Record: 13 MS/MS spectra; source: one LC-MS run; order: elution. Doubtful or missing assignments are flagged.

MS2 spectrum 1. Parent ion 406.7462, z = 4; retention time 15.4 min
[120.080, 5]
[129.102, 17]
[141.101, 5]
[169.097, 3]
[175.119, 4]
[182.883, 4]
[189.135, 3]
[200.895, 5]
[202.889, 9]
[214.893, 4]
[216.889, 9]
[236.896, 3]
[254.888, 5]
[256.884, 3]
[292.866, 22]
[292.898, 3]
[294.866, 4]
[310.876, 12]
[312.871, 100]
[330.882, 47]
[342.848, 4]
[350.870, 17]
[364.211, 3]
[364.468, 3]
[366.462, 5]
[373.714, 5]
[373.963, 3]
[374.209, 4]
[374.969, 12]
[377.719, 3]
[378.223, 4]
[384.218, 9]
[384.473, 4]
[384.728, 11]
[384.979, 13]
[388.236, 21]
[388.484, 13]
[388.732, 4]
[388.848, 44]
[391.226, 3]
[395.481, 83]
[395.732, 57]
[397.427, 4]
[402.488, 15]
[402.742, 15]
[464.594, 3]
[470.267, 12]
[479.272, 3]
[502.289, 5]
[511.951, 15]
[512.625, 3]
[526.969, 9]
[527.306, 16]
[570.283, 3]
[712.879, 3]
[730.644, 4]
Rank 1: none found

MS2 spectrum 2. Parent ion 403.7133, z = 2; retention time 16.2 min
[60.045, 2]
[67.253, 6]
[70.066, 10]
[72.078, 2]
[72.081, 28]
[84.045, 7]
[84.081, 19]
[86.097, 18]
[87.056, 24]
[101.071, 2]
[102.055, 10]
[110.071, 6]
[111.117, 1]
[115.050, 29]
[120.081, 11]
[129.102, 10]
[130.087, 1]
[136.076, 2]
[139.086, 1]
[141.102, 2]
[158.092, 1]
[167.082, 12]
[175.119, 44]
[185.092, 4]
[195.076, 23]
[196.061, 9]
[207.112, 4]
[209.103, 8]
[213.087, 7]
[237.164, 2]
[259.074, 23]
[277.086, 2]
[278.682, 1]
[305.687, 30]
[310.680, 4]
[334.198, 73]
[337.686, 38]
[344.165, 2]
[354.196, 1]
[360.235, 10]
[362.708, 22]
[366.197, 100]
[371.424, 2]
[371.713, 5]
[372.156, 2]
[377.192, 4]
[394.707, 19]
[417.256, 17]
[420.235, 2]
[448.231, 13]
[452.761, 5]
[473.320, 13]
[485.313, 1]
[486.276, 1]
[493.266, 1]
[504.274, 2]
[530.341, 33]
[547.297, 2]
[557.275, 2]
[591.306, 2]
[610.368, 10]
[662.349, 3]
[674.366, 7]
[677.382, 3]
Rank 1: [+42.0106]-M[+15.9949]SLGRGK
Assignment confidence: long shot
Alternative assignments: none
Ions assigned:
imm S 60.045
imm K-NH3 84.081
imm L/I 86.097
y1-H2O 129.102
y1-NH3 130.087
b2-CH4SO 213.087
b2-H2O 259.074
b2 277.086
y3 360.235
p-CH4SO 2+ 371.713
b3-H2O 372.156
p-H2O 2+ 394.707
y4 417.256
y5 530.341

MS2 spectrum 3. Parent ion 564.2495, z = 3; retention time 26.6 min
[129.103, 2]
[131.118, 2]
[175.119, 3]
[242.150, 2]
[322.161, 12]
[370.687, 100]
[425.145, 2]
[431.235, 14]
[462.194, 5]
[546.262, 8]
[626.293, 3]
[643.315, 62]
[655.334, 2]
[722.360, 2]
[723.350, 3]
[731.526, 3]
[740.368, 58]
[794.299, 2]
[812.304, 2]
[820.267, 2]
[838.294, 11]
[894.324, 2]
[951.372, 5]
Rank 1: unknown

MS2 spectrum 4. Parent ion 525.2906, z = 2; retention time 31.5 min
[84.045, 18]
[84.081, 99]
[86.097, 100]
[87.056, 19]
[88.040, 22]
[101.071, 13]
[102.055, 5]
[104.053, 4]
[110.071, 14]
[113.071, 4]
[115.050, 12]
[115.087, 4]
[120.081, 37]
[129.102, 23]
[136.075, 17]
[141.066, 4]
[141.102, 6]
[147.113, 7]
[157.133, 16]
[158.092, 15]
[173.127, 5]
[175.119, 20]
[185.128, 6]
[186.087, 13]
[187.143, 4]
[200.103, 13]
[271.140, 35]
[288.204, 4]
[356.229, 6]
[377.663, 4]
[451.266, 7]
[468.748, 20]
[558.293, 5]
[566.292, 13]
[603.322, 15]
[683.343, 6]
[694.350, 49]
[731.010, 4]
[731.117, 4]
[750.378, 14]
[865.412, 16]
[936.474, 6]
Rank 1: LK[+114.0429]QDYLR
Assignment confidence: near certain
Alternative assignments: none
Chemical formula: C46H76N14O14
Explained intensity: 43%
Taxon: Mus musculus
Ions assigned:
imm Q-NH3 84.045
imm L/I 86.097
imm D 88.040
imm Q 101.071
imm Y 136.075
y1-NH3 158.092
y1 175.119
y2 288.204
b2 356.229
y3 451.266
y6 2+ 468.748
y4 566.292
y5 694.350

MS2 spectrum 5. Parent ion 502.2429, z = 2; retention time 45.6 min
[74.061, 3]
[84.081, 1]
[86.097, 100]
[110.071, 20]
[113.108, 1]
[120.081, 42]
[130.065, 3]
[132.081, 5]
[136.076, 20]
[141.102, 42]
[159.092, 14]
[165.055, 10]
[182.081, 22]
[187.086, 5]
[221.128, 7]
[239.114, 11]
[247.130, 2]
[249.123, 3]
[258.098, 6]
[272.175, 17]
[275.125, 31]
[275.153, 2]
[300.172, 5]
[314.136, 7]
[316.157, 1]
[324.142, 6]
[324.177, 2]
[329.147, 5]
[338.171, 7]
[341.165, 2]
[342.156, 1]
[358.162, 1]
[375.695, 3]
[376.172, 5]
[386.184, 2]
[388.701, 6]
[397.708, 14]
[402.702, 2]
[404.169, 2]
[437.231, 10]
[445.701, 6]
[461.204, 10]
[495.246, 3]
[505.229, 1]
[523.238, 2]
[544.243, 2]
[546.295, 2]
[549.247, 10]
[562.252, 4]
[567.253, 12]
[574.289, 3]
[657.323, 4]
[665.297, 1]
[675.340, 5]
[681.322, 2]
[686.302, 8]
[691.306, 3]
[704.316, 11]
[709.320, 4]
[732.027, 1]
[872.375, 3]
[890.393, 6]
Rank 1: unidentified

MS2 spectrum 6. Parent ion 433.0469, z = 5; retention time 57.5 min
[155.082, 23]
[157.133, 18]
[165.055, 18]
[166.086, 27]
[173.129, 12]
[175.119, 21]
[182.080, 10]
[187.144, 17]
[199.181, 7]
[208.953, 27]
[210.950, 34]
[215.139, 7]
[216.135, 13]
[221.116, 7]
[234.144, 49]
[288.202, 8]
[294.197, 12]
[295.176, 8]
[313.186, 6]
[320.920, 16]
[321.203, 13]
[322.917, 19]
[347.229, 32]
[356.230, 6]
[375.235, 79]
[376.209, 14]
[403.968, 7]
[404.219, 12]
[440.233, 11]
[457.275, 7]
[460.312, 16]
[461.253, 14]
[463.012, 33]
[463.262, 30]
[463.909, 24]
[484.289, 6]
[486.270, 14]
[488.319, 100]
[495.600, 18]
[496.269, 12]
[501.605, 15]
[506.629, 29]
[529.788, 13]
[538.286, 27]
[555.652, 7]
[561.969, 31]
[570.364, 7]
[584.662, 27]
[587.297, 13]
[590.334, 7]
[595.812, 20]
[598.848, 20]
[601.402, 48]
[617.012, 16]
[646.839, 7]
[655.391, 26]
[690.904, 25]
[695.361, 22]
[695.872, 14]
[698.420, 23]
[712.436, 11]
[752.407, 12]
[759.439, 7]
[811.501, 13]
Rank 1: DRLVIDKSNGSFK[+114.0429]VLSLR
Assignment confidence: toss-up
Alternative assignments: DRLVIDK[+114.0429]SNGSFKVLSLR (long shot)
Ions assigned (best match):
y1 175.119
y2 288.202
y5 2+ 294.197
y3 375.235
b4 484.289
y4 488.319
y5-NH3 570.364

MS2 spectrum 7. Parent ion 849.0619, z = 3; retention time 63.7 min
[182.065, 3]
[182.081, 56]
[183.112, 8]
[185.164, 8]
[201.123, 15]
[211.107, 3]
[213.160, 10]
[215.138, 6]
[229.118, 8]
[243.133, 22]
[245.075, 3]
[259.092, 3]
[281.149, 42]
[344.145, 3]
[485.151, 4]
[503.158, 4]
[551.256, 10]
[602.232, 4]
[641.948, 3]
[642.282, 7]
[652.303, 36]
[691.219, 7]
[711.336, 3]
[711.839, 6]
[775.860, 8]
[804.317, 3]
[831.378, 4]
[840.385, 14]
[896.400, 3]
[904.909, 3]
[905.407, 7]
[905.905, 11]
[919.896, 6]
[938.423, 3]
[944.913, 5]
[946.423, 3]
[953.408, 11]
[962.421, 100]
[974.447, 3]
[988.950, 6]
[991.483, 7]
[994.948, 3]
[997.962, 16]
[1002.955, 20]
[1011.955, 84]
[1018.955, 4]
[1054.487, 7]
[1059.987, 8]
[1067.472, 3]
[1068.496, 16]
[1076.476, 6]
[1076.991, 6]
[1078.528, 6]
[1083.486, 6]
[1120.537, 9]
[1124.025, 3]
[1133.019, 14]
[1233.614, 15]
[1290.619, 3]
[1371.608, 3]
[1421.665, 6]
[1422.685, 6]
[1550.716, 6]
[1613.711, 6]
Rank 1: no reliable match

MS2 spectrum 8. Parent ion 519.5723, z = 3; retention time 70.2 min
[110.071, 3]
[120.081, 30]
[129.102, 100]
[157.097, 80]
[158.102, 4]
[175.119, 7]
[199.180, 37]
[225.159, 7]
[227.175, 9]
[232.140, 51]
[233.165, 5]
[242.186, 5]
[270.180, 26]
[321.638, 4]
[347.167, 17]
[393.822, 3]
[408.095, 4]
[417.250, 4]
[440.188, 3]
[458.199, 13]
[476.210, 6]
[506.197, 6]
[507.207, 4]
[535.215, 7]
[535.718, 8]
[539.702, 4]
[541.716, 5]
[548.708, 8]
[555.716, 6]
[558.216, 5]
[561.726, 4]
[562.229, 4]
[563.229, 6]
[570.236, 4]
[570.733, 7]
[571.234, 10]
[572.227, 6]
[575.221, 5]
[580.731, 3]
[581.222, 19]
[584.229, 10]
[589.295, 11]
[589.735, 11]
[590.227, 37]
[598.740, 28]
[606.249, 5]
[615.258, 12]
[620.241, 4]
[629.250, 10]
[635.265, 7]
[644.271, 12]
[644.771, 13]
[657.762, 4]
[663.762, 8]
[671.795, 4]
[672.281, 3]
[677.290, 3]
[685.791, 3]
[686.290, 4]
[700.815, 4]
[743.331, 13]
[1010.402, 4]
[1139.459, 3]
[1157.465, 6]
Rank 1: no confident match

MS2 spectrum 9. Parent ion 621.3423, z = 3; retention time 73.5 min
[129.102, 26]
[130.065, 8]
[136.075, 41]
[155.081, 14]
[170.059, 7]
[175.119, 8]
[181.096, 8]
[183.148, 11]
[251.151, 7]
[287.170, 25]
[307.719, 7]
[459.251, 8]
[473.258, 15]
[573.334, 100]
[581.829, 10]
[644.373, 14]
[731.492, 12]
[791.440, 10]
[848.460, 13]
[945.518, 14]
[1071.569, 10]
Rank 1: not identified

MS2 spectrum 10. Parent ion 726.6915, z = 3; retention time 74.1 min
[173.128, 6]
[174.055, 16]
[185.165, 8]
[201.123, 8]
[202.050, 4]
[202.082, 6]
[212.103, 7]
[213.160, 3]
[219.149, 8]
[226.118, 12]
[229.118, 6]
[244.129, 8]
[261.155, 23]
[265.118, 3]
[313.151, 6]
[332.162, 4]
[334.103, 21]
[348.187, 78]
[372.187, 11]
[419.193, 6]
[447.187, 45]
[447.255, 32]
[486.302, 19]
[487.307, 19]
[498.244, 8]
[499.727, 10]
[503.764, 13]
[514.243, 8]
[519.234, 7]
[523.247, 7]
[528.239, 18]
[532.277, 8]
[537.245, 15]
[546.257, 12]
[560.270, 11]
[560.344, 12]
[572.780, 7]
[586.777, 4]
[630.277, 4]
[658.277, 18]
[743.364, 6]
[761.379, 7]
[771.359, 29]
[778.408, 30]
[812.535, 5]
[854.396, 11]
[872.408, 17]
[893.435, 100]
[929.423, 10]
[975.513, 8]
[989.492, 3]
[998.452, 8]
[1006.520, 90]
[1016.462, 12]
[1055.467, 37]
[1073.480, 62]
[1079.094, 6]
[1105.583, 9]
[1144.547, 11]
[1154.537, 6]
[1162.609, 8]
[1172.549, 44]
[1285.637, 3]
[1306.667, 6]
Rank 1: unidentified

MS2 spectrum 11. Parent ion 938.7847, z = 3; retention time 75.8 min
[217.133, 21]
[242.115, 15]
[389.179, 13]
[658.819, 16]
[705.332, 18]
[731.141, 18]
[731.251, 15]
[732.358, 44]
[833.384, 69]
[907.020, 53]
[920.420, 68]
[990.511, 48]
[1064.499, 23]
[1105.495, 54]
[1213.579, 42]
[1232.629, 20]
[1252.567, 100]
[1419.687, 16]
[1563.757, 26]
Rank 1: unidentified

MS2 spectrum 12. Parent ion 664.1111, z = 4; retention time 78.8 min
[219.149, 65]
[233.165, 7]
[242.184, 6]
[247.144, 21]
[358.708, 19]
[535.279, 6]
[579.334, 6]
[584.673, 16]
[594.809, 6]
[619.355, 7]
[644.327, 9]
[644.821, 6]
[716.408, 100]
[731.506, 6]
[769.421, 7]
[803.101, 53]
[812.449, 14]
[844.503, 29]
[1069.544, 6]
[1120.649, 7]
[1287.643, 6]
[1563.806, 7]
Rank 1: FVTSC[+57.0215]SRPPLLGFAYLKPPFSIR
Assignment confidence: very likely
Alternative assignments: none
Chemical formula: C126H193N31O30S
Explained intensity: 77%
Taxon: Mus musculus
Ions assigned:
a2 219.149
internal-LK 242.184
b2 247.144
y6 2+ 358.708
y5 619.355
y6 716.408
y20 3+ 769.421
y21 3+ 803.101
y7 844.503
y9 1120.649

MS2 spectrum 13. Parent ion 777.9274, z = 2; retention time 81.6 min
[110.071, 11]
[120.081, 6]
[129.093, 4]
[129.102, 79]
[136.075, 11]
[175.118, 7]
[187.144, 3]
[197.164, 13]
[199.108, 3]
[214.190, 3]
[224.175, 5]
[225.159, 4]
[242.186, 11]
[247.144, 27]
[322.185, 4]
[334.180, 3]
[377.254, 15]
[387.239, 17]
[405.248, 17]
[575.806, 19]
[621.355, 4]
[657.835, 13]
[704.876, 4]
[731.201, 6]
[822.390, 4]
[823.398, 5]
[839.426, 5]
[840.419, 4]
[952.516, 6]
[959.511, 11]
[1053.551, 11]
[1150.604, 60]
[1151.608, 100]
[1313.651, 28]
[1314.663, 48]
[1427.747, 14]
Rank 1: KIYMTRK[+114.0429]LMEK
Assignment confidence: toss-up
Alternative assignments: none
Ions assigned:
y1-H2O 129.102
imm Y 136.075
a2 214.190
b2-H2O 224.175
b2-NH3 225.159
b2 242.186
a3 377.254
b3-H2O 387.239
b3 405.248
y8 2+ 575.806
b10 2+ 704.876
y8 1150.604

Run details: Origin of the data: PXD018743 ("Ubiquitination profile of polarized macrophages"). The sample comes from Mus musculus. The sample: material: macrophages; treatment: interleukin-4; extract: K-ε-GG ubiquitin remnant peptide enrichment. The digest was prepared with trypsin. Acquisition details: instrument Q Exactive, fragmentation HCD.